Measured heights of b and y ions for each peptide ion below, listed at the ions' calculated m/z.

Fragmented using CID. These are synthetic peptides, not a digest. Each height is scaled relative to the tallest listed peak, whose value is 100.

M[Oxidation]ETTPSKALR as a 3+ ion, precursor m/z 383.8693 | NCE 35
(144.6051,0.17%) [y2++]
(175.1190,4.73%) [y1]
(180.1237,1.26%) [y3++]
(244.1712,4.67%) [y4++]
(277.0853,20.30%) [b2]
(288.2030,16.67%) [y2]
(336.2136,100.00%) [y6++]
(359.2401,26.00%) [y3]
(378.1329,68.07%) [b3]
(386.7374,3.78%) [y7++]
(437.2613,85.74%) [y8++]
(479.1806,3.18%) [b4]
(487.3351,4.52%) [y4]
(488.2444,2.01%) [b9++]
(501.7826,45.85%) [y9++]
(574.3671,2.74%) [y5]
(576.2334,0.91%) [b5]
(663.2654,1.39%) [b6]
(671.4199,6.50%) [y6]
(772.4676,0.32%) [y7]
(791.3604,0.05%) [b7]
(862.3975,0.11%) [b8]

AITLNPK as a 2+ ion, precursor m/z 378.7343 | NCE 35
(147.1128,0.58%) [y1]
(185.1284,26.88%) [b2]
(236.1499,0.02%) [y4++]
(244.1656,1.33%) [y2]
(286.1761,5.44%) [b3]
(343.2158,0.91%) [y6++]
(358.2085,2.44%) [y3]
(399.2602,0.97%) [b4]
(471.2926,5.33%) [y4]
(513.3031,1.41%) [b5]
(572.3402,100.00%) [y5]
(610.3559,1.97%) [b6]
(685.4243,0.26%) [y6]

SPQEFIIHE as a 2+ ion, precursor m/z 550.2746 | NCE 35
(185.0921,9.67%) [b2]
(256.1474,0.27%) [y4++]
(285.1194,38.96%) [y2]
(313.1506,6.44%) [b3]
(329.6816,3.55%) [y5++]
(394.2029,0.46%) [y6++]
(398.2034,46.22%) [y3]
(442.1932,28.32%) [b4]
(458.2322,23.80%) [y7++]
(476.7480,71.92%) [b8++]
(506.7585,100.00%) [y8++]
(511.2875,49.56%) [y4]
(589.2617,18.12%) [b5]
(658.3559,61.28%) [y5]
(702.3457,21.30%) [b6]
(787.3985,52.93%) [y6]
(815.4298,26.71%) [b7]
(915.4570,30.03%) [y7]
(952.4887,11.38%) [b8]
(1012.5098,0.56%) [y8]

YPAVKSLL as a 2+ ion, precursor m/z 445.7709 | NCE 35
(132.1019,1.15%) [y1]
(245.1860,0.90%) [y2]
(261.1234,12.71%) [b2]
(280.1656,0.15%) [b5++]
(280.1943,0.15%) [y5++]
(315.7129,0.79%) [y6++]
(332.1605,3.98%) [b3]
(332.2180,3.98%) [y3]
(364.2393,100.00%) [y7++]
(380.2236,6.04%) [b7++]
(431.2289,3.55%) [b4]
(460.3130,6.02%) [y4]
(559.3239,10.48%) [b5]
(559.3813,10.48%) [y5]
(630.4185,43.02%) [y6]
(646.3559,0.89%) [b6]
(727.4713,14.40%) [y7]
(759.4399,6.51%) [b7]

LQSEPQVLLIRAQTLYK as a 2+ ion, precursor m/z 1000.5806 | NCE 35
(310.1761,9.63%) [y2]
(329.1819,1.72%) [b3]
(423.2602,9.19%) [y3]
(458.2245,4.25%) [b4]
(524.3079,17.86%) [y4]
(553.3400,4.01%) [y9++]
(555.2773,0.69%) [b5]
(639.3824,0.52%) [b11++]
(652.3665,6.25%) [y5]
(659.4163,3.41%) [y11++]
(674.9010,1.96%) [b12++]
(683.3359,8.07%) [b6]
(723.4036,12.61%) [y6]
(723.4456,12.61%) [y12++]
(738.9303,1.39%) [b13++]
(771.9719,99.22%) [y13++]
(782.4043,8.15%) [b7]
(789.4541,7.07%) [b14++]
(836.4932,22.03%) [y14++]
(845.9962,2.79%) [b15++]
(879.5047,100.00%) [y7]
(880.0093,100.00%) [y15++]
(895.4883,12.16%) [b8]
(927.5278,5.94%) [b16++]
(944.0386,9.34%) [y16++]
(992.5887,42.82%) [y8]
(1008.5724,3.07%) [b9]
(1105.6729,46.07%) [y9]
(1121.6565,6.67%) [b10]
(1218.7568,49.02%) [y10]
(1277.7576,15.78%) [b11]
(1317.8253,11.24%) [y11]
(1348.7947,8.80%) [b12]
(1445.8839,4.68%) [y12]
(1476.8533,23.77%) [b13]
(1542.9366,64.65%) [y13]
(1577.9010,11.99%) [b14]
(1671.9792,2.61%) [y14]
(1690.9850,29.79%) [b15]
(1759.0112,12.18%) [y15]
(1854.0483,6.85%) [b16]

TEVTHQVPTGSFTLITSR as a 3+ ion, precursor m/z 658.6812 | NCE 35
(231.0975,3.59%) [b2]
(262.1510,9.33%) [y2]
(295.1870,0.06%) [y5++]
(330.1660,1.16%) [b3]
(345.7109,1.87%) [y6++]
(348.6692,1.31%) [b6++]
(363.1987,23.96%) [y3]
(398.2034,8.17%) [b7++]
(419.2451,3.01%) [y7++]
(431.2137,1.39%) [b4]
(446.7298,3.53%) [b8++]
(462.7611,0.99%) [y8++]
(476.2827,58.59%) [y4]
(491.2718,0.75%) [y9++]
(497.2536,5.36%) [b9++]
(568.2725,1.43%) [b5]
(569.2804,14.05%) [b11++]
(589.3668,27.61%) [y5]
(590.3220,100.00%) [y11++]
(639.8563,4.00%) [y12++]
(642.8146,19.62%) [b12++]
(690.4145,40.50%) [y6]
(693.3384,23.58%) [b13++]
(696.3311,4.21%) [b6]
(703.8856,0.72%) [y13++]
(749.8804,43.63%) [b14++]
(772.4150,1.09%) [y14++]
(795.3995,76.22%) [b7]
(806.4225,28.27%) [b15++]
(822.9388,3.41%) [y15++]
(837.4828,11.62%) [y7]
(856.9464,24.07%) [b16++]
(872.4730,6.68%) [y16++]
(892.4523,2.20%) [b8]
(900.4623,3.43%) [b17++]
(924.5149,5.71%) [y8]
(981.5364,5.51%) [y9]
(993.5000,2.15%) [b9]
(1050.5215,2.04%) [b10]
(1082.5841,1.85%) [y10]
(1137.5535,2.06%) [b11]
(1179.6368,4.49%) [y11]
(1278.7052,0.06%) [y12]
(1284.6219,0.71%) [b12]
(1385.6696,0.52%) [b13]
(1406.7638,0.07%) [y13]
(1611.8376,0.04%) [b15]

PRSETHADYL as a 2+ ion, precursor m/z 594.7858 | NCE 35
(254.1611,1.85%) [b2]
(286.1454,0.04%) [b5++]
(295.1652,8.39%) [y2]
(354.6748,8.73%) [b6++]
(360.1716,0.29%) [y6++]
(390.1934,10.05%) [b7++]
(410.1922,0.84%) [y3]
(447.7068,100.00%) [b8++]
(468.2089,0.15%) [y8++]
(470.2358,6.61%) [b4]
(481.2293,2.05%) [y4]
(529.2385,82.37%) [b9++]
(546.2595,0.53%) [y9++]
(571.2834,7.89%) [b5]
(618.2882,3.51%) [y5]
(708.3423,14.72%) [b6]
(719.3359,3.39%) [y6]
(779.3795,10.35%) [b7]
(848.3785,0.14%) [y7]
(894.4064,11.90%) [b8]
(935.4105,1.60%) [y8]
(1057.4697,0.50%) [b9]
(1091.5116,0.12%) [y9]

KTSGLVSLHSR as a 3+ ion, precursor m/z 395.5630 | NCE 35
(131.5791,0.32%) [y2++]
(159.0946,0.42%) [b3++]
(175.1190,4.80%) [y1]
(200.1086,18.55%) [y3++]
(230.1499,2.88%) [b2]
(244.1474,1.41%) [b5++]
(256.6506,7.71%) [y4++]
(262.1510,19.01%) [y2]
(293.6816,1.70%) [b6++]
(300.1666,26.90%) [y5++]
(317.1819,2.11%) [b3]
(337.1976,3.03%) [b7++]
(349.7008,9.42%) [y6++]
(374.2034,2.98%) [b4]
(399.2099,11.36%) [y3]
(406.2429,3.08%) [y7++]
(434.7536,11.24%) [y8++]
(462.2691,6.85%) [b9++]
(478.2696,39.82%) [y9++]
(487.2875,21.20%) [b5]
(505.7851,2.26%) [b10++]
(512.2939,14.70%) [y4]
(528.7935,100.00%) [y10++]
(586.3559,9.14%) [b6]
(599.3260,45.31%) [y5]
(673.3879,5.91%) [b7]
(698.3944,13.60%) [y6]
(786.4720,3.51%) [b8]
(811.4785,1.77%) [y7]
(868.4999,2.05%) [y8]
(923.5309,0.12%) [b9]

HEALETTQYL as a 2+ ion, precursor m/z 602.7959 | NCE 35
(267.1088,0.26%) [b2]
(295.1652,20.75%) [y2]
(338.1459,0.49%) [b3]
(341.1638,0.85%) [b6++]
(391.6876,1.20%) [b7++]
(423.2238,3.89%) [y3]
(451.2299,3.46%) [b4]
(455.7169,5.28%) [b8++]
(524.2715,5.22%) [y4]
(537.2485,100.00%) [b9++]
(580.2725,11.47%) [b5]
(625.3192,6.75%) [y5]
(681.3203,6.60%) [b6]
(754.3618,2.18%) [y6]
(782.3679,6.14%) [b7]
(867.4458,0.49%) [y7]
(910.4265,48.49%) [b8]
(938.4829,0.05%) [y8]
(1073.4899,5.83%) [b9]

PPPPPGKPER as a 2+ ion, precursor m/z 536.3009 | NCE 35
(175.1190,5.23%) [y1]
(195.1128,2.96%) [b2]
(292.1656,0.54%) [b3]
(293.6690,0.90%) [y5++]
(336.1974,0.40%) [b7++]
(342.1954,8.29%) [y6++]
(390.7218,17.42%) [y7++]
(401.2143,1.88%) [y3]
(439.2481,100.00%) [y8++]
(449.2451,1.42%) [b9++]
(486.2711,2.31%) [b5]
(487.7745,43.16%) [y9++]
(543.2925,0.77%) [b6]
(586.3307,1.84%) [y5]
(671.3875,3.33%) [b7]
(683.3835,8.44%) [y6]
(768.4403,0.18%) [b8]
(780.4363,4.79%) [y7]
(877.4890,16.74%) [y8]
(897.4828,3.87%) [b9]
(974.5418,1.55%) [y9]

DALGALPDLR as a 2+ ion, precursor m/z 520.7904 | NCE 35
(175.1190,0.87%) [y1]
(187.0713,7.94%) [b2]
(288.2030,8.92%) [y2]
(300.1554,22.72%) [b3]
(307.1870,0.09%) [y5++]
(357.1768,13.06%) [b4]
(371.2163,0.51%) [y7++]
(403.2299,1.17%) [y3]
(428.2140,88.96%) [b5]
(463.2769,0.92%) [y9++]
(500.2827,100.00%) [y4]
(541.2980,64.50%) [b6]
(613.3668,67.33%) [y5]
(638.3508,1.06%) [b7]
(684.4039,22.02%) [y6]
(741.4254,86.57%) [y7]
(753.3777,5.00%) [b8]
(854.5094,4.59%) [y8]
(866.4618,2.05%) [b9]
(925.5466,0.06%) [y9]

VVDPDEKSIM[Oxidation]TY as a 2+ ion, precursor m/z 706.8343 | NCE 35
(199.1441,1.26%) [b2]
(283.1288,26.07%) [y2]
(314.1711,38.16%) [b3]
(392.1978,0.04%) [b7++]
(411.2238,1.14%) [b4]
(430.1642,12.05%) [y3]
(435.7138,0.23%) [b8++]
(444.2126,0.20%) [y7++]
(492.2558,0.99%) [b9++]
(526.2507,5.57%) [b5]
(543.2483,3.70%) [y4]
(550.2524,44.02%) [y9++]
(565.7736,11.04%) [b10++]
(607.7659,100.00%) [y10++]
(616.2974,35.50%) [b11++]
(630.2803,4.53%) [y5]
(655.2933,14.48%) [b6]
(657.3001,4.39%) [y11++]
(758.3753,10.29%) [y6]
(783.3883,5.46%) [b7]
(870.4203,4.38%) [b8]
(887.4179,9.63%) [y7]
(983.5044,24.44%) [b9]
(1002.4448,4.26%) [y8]
(1099.4976,78.12%) [y9]
(1130.5398,39.62%) [b10]
(1214.5245,61.82%) [y10]
(1231.5875,1.70%) [b11]
(1313.5930,0.61%) [y11]

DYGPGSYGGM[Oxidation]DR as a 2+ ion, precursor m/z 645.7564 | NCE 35
(279.0975,3.25%) [b2]
(290.1459,1.19%) [y2]
(336.1190,2.95%) [b3]
(357.6474,0.80%) [y6++]
(401.1634,0.15%) [y7++]
(429.6742,0.32%) [y8++]
(433.1718,0.84%) [b4]
(437.1813,1.02%) [y3]
(478.2005,56.98%) [y9++]
(490.1932,3.02%) [b5]
(494.2028,4.21%) [y4]
(506.7113,100.00%) [y10++]
(551.2242,26.46%) [y5]
(577.2253,8.28%) [b6]
(588.2429,5.81%) [y11++]
(714.2875,22.23%) [y6]
(740.2886,9.45%) [b7]
(797.3101,1.41%) [b8]
(801.3196,6.85%) [y7]
(854.3315,0.41%) [b9]
(858.3411,3.35%) [y8]
(955.3938,9.95%) [y9]
(1001.3669,0.94%) [b10]
(1012.4153,11.54%) [y10]
(1116.3939,1.14%) [b11]

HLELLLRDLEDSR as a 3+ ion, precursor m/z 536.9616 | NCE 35
(175.1190,1.14%) [y1]
(189.0926,0.03%) [y3++]
(247.1421,0.17%) [b4++]
(251.1503,10.00%) [b2]
(253.6139,0.06%) [y4++]
(262.1510,38.01%) [y2]
(310.1559,0.07%) [y5++]
(360.2262,0.36%) [b6++]
(367.6694,0.19%) [y6++]
(377.1779,1.45%) [y3]
(380.1928,1.54%) [b3]
(438.2767,2.40%) [b7++]
(445.7200,0.50%) [y7++]
(493.2769,1.80%) [b4]
(495.7902,3.22%) [b8++]
(502.2620,0.83%) [y8++]
(506.2205,1.10%) [y4]
(552.3322,2.63%) [b9++]
(558.8040,2.06%) [y9++]
(606.3610,2.02%) [b5]
(615.3461,7.37%) [y10++]
(616.8535,4.28%) [b10++]
(619.3046,1.63%) [y5]
(674.3670,100.00%) [b11++]
(679.8674,43.85%) [y11++]
(717.8830,1.35%) [b12++]
(719.4450,1.23%) [b6]
(734.3315,0.89%) [y6]
(736.4094,31.37%) [y12++]
(875.5461,0.32%) [b7]
(890.4326,0.06%) [y7]
(990.5731,0.10%) [b8]
(1003.5167,0.02%) [y8]
(1103.6571,0.03%) [b9]
(1232.6997,0.03%) [b10]